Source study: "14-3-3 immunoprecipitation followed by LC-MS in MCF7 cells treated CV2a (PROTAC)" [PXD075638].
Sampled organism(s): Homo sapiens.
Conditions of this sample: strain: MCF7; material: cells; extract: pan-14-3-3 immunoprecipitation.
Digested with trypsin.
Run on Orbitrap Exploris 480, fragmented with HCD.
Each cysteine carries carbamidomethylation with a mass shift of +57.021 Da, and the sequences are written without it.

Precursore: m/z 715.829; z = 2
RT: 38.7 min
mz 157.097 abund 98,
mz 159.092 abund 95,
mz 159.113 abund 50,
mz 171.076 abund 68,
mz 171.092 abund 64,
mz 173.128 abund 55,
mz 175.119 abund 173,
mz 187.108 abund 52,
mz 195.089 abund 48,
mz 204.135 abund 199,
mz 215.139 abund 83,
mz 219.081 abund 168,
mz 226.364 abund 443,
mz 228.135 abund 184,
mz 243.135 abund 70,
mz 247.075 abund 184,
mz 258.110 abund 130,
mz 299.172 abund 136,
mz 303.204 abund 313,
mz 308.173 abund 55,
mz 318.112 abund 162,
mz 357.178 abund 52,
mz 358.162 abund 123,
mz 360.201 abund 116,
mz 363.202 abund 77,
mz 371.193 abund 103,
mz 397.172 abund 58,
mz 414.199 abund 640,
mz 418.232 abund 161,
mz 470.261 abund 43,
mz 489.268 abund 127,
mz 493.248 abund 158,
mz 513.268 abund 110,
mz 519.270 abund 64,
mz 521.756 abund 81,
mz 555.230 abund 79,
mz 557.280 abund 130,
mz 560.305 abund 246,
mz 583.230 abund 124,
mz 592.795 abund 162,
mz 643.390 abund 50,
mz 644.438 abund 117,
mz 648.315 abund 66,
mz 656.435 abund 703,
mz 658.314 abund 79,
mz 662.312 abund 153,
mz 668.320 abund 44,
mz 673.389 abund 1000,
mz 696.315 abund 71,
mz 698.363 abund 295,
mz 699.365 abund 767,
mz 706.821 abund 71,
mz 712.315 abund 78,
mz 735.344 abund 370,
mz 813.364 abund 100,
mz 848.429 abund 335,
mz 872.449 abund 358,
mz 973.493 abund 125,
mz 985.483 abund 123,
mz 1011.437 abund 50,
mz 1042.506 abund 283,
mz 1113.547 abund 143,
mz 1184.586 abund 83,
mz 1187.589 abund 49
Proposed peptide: DMAAGHLSEAWSR
Reliability: very strong, 99%
Intensity explained: 29% | Bond coverage: 10 of 12 | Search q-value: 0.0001 | Order taken from the database: A10-S12
Labelled peaks: 159.092 W immonium; 175.119 y1; 219.081 a2; 247.075 b2; 308.173 int(GHL); 318.112 b3; 493.248 y8^2; 519.270 y4; 521.756 y9^2; 557.280 y10^2; 583.230 b6; 592.795 y11^2; 648.315 y5; 658.314 y12^2; 668.320 a7; 696.315 b7; 706.821 parent-H2O^2; 735.344 y6; 848.429 y7; 985.483 y8; 1042.506 y9; 1113.547 y10; 1184.586 y11
Likely also present: IEDVTPIPSDSTR (2+), giving 243.135 b2; 358.162 b3; 363.202 y3; 662.312 y6; 872.449 y8; 973.493 y9; 1187.589 y11